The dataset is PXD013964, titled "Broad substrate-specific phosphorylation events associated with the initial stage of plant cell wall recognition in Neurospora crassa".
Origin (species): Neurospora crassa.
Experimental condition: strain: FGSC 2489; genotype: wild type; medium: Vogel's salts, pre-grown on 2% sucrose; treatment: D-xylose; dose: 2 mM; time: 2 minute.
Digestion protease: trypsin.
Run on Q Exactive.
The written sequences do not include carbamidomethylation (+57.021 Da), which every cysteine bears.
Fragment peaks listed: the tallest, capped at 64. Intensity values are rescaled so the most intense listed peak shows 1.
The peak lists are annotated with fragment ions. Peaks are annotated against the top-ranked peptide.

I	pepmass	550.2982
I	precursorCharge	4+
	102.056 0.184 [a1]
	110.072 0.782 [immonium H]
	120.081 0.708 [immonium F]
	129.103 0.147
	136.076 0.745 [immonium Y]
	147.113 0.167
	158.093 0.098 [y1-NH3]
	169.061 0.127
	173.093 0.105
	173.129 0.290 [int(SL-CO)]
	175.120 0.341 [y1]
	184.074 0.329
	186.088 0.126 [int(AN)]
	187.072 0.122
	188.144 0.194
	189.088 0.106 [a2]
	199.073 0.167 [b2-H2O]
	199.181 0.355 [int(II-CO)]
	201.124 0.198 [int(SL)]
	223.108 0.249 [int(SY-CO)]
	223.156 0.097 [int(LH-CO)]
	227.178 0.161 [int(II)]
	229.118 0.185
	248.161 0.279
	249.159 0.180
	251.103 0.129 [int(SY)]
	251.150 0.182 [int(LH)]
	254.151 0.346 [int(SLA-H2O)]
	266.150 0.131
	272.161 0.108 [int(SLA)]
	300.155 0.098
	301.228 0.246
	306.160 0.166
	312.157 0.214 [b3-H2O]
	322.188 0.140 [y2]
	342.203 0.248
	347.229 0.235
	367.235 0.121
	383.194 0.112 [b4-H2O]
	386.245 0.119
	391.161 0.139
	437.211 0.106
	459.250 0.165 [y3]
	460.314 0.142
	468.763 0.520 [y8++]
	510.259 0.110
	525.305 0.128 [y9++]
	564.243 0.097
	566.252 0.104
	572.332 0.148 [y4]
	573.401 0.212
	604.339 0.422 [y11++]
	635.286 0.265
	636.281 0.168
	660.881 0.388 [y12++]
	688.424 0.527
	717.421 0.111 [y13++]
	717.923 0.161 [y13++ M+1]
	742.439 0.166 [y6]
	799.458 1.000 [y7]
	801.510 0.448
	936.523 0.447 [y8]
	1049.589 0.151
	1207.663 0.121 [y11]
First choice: ESLANSYIISALHGGILHFR
P(correct): 99%
Mods: none
Molecular formula: C100H156N28O28
Backbone bonds with an ion: 11 of 19
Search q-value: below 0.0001
Source protein: MMS19 nucleotide excision repair protein (NCU00964, Q7SGF8)
Location: 658-677
Observed mass: 2197.164 Da
Residues whose order the peaks leave open: E1-Y7, S10-A11, G15-I16